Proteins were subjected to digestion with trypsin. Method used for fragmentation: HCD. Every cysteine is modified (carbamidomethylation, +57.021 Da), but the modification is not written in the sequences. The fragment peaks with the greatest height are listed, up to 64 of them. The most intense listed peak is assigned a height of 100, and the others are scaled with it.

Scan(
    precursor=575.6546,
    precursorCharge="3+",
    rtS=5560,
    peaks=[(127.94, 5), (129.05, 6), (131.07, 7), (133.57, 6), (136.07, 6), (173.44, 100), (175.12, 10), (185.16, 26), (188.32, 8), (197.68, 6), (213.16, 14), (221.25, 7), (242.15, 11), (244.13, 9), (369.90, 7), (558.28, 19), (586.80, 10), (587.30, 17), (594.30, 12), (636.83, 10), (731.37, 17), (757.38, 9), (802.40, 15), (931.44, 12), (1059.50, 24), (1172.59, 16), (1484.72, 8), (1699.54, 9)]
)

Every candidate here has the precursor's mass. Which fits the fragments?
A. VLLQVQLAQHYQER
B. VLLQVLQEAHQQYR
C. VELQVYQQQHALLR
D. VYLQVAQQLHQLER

The answer is B. Matched b and y fragment ions: 5 for A, 9 for B, 1 for C and 1 for D.

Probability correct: 0.99
Assignments:
136.07,Imm-Y
175.12,y1
185.16,a2
213.16,b2
586.80,y9++
594.30,y4
731.37,y5
802.40,y6
931.44,y7
1059.50,y8
1172.59,y9